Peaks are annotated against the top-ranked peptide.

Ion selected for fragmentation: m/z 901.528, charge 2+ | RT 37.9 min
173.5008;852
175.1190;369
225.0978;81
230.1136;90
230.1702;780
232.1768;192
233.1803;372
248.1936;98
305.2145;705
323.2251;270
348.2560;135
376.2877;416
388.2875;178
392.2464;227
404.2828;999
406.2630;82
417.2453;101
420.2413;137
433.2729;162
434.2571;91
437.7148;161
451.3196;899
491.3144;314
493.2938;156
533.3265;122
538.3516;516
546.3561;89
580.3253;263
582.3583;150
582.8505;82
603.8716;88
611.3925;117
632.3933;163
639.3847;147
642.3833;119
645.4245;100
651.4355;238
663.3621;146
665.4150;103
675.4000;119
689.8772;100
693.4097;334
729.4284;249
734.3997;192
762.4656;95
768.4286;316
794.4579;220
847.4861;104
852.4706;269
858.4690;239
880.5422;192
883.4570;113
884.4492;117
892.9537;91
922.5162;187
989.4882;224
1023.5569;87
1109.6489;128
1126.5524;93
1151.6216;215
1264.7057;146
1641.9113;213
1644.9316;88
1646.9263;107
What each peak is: whole tag 305.2145, b1 392.2464, y1 451.3196, b2 493.2938, y2 538.3516, b3 580.3253, y3 651.4355, a4 665.4150, b4-H2O 675.4000, b4 693.4097, y4-NH3 762.4656, b5 794.4579, y5 880.5422, b6 922.5162, b7 1023.5569, y7 1109.6489, b8 1151.6216, b9 1264.7057
Proposed peptides:
#1 [+304.2071]-STSITQTQLSK[+304.2071] - 0.99
Molecular formula: C65[13C]14H138N16[15N]4O26
Explained intensity: 33%
Bond coverage: 10 of 10
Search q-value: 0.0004

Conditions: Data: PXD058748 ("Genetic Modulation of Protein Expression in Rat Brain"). The origin of the sample is Rattus norvegicus. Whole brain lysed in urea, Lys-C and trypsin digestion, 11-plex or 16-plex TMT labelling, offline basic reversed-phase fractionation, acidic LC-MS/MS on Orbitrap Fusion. Conditions of this sample: material: whole brain. The peptides result from digestion with trypsin. Peptides were fragmented with HCD and the spectra were recorded on Orbitrap Fusion.